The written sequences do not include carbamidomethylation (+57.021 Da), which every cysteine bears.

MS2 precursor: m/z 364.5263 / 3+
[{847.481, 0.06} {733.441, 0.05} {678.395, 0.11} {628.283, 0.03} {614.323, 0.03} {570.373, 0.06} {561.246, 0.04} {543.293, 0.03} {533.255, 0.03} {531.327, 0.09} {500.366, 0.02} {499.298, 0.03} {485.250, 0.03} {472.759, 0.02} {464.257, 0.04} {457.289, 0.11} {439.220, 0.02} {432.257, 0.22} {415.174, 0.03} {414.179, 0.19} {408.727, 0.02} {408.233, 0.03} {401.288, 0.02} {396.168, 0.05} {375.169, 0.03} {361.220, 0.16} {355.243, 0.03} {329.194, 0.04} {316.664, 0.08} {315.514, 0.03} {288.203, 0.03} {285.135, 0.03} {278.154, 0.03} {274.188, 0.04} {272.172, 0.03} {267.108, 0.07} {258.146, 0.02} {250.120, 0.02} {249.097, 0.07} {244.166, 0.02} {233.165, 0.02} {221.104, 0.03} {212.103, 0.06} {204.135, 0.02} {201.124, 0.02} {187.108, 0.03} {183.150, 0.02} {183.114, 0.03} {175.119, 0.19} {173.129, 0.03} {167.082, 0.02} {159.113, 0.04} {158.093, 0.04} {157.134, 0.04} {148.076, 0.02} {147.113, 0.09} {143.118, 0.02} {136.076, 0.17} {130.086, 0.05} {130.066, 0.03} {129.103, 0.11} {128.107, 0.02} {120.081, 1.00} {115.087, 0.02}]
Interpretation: FEHFVASVR
How sure: high, 99%
Modified residues: none
Calculated monoisotopic mass: 1090.5560 Da
Mass error: +1.0 ppm
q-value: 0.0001
Protein match: Cathepsin O (A0A8R2M085)
Position in protein: 60-68
Interpreted peaks:
[{847.481, 0.06}(n/a) {733.441, 0.05}(n/a) {678.395, 0.11}(y6) {628.283, 0.03}(n/a) {614.323, 0.03}(n/a) {570.373, 0.06}(n/a) {561.246, 0.04}(b4) {543.293, 0.03}(n/a) {533.255, 0.03}(a4) {531.327, 0.09}(y5) {500.366, 0.02}(n/a) {499.298, 0.03}(n/a) {485.250, 0.03}(n/a) {472.759, 0.02}(n/a) {464.257, 0.04}(n/a) {457.289, 0.11}(n/a) {439.220, 0.02}(n/a) {432.257, 0.22}(y4) {415.174, 0.03}(n/a) {414.179, 0.19}(b3) {408.727, 0.02}(n/a) {408.233, 0.03}(y7++) {401.288, 0.02}(n/a) {396.168, 0.05}(b3-H2O) {375.169, 0.03}(n/a) {361.220, 0.16}(y3) {355.243, 0.03}(n/a) {329.194, 0.04}(n/a) {316.664, 0.08}(n/a) {315.514, 0.03}(n/a) {288.203, 0.03}(n/a) {285.135, 0.03}(int(HF)) {278.154, 0.03}(n/a) {274.188, 0.04}(y2) {272.172, 0.03}(n/a) {267.108, 0.07}(int(EH)) {258.146, 0.02}(int(VAS)) {250.120, 0.02}(n/a) {249.097, 0.07}(int(EH-H2O)) {244.166, 0.02}(n/a) {233.165, 0.02}(n/a) {221.104, 0.03}(n/a) {212.103, 0.06}(n/a) {204.135, 0.02}(n/a) {201.124, 0.02}(n/a) {187.108, 0.03}(int(SV)) {183.150, 0.02}(n/a) {183.114, 0.03}(n/a) {175.119, 0.19}(y1) {173.129, 0.03}(n/a) {167.082, 0.02}(n/a) {159.113, 0.04}(int(SV-CO)) {158.093, 0.04}(y1-NH3) {157.134, 0.04}(n/a) {148.076, 0.02}(n/a) {147.113, 0.09}(n/a) {143.118, 0.02}(n/a) {136.076, 0.17}(n/a) {130.086, 0.05}(n/a) {130.066, 0.03}(n/a) {129.103, 0.11}(n/a) {128.107, 0.02}(n/a) {120.081, 1.00}(imm F) {115.087, 0.02}(n/a)]

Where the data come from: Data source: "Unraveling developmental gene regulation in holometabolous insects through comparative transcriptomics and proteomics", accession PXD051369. Taxonomy: Bombyx mori. Developmental time course of the silkworm Bombyx mori covering egg, larval, pupal and adult stages, profiled by paired proteomics and 3' RNA-seq from the same whole-animal samples. Five pooled replicates per timepoint were measured by label-free single-shot proteomics to characterise stage-specific protein dynamics and compare them with transcripts and with Drosophila melanogaster. Conditions of this sample: material: whole animal; time: pupa, day 3 post-pupation; stage: pupa. Proteins were subjected to digestion with trypsin. MS instrument: Orbitrap Exploris 480 | fragmentation: HCD.